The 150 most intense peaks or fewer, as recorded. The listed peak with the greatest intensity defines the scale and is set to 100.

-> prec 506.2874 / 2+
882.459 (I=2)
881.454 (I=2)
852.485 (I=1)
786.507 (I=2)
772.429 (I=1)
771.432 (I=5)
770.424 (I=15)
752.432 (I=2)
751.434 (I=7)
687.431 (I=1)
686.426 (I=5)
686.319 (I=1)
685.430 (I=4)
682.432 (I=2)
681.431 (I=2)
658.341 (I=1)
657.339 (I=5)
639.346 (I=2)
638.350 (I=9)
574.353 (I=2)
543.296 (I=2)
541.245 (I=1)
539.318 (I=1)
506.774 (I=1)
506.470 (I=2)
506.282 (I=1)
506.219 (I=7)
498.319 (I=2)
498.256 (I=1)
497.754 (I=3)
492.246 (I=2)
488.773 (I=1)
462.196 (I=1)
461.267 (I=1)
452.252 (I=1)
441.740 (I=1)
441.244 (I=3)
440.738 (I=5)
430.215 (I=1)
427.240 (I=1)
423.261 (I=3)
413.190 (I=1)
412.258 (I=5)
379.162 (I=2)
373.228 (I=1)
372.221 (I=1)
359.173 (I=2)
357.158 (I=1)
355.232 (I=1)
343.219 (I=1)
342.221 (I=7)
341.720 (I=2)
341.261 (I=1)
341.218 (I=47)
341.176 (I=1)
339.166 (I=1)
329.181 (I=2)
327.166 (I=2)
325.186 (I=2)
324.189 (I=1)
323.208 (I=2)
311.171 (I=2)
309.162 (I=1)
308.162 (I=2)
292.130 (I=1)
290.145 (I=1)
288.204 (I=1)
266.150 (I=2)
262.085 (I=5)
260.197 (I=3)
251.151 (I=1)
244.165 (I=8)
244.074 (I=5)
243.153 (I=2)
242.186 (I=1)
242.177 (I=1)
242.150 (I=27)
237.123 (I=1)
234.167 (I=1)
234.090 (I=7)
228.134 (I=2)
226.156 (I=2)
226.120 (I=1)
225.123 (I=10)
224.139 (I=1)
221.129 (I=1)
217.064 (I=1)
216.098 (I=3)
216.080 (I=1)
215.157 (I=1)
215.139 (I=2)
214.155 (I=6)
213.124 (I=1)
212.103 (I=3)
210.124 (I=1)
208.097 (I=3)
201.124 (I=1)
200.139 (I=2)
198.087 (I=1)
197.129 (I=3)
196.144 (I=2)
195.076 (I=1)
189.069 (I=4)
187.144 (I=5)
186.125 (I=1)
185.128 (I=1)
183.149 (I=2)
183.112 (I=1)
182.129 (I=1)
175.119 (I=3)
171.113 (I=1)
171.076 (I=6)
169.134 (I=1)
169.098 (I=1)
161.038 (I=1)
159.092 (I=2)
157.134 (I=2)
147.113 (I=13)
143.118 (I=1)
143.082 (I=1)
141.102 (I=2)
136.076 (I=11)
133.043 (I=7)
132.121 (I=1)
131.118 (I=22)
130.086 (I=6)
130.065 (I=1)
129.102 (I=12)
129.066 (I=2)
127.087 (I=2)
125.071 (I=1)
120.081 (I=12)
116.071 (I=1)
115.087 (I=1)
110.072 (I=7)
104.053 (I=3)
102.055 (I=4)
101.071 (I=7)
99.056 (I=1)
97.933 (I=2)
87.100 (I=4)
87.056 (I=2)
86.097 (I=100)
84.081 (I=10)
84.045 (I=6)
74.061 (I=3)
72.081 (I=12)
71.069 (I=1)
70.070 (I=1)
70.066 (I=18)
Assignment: LQLNMAPPK [firm]
PTMs: none | Elemental formula: C45H78N12O12S | Backbone bonds with an ion: 7 of 8 | Source protein: Trimethyllysine dioxygenase, mitochondrial (NEMVEDRAFT_v1g122521, A7SLB9) | Position in protein: 30-38 | Protein's organism: Nematostella vectensis
Assignments: 147.113 = y1+ | 244.165 = y2+ | 341.218 = y3+ | 412.258 = y4+ | 543.296 = y5+ | 657.339 = y6+ | 770.424 = y7+ | 242.150 = b2+ | 355.232 = b3+ | 129.102 = y1-H2O+ | 130.086 = y1-NH3+ | 226.156 = y2-H2O+ | 323.208 = y3-H2O+ | 324.189 = y3-NH3+ | 881.454 = y8-NH3+ | 224.139 = b2-H2O+ | 225.123 = b2-NH3+ | 452.252 = b4-NH3+ | 214.155 = a2+ | 506.282 = parent++ | 141.102 = internal-AP-CO | 169.098 = internal-AP | 200.139 = internal-LN-CO | 228.134 = internal-LN | 266.150 = internal-APP | 359.173 = internal-LNM | 430.215 = internal-LNMA | 70.066 = immonium P | 84.045 = immonium Q-NH3 | 84.081 = immonium K-NH3 | 86.097 = immonium L/I | 87.056 = immonium N | 101.071 = immonium Q | 104.053 = immonium M | 71.069 = immonium P iso1 | 87.100 = immonium L/I iso1 | 215.157 = a2+ iso1 | 243.153 = b2+ iso1 | 342.221 = y3+ iso1 | 658.341 = y6+ iso1 | 771.432 = y7+ iso1 | 772.429 = y7+ iso2 | 882.459 = y8-NH3+ iso1

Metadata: The sample comes from Nematostella vectensis. The protein sample was treated with trypsin for digestion. Which instrument and fragmentation? Q Exactive and HCD.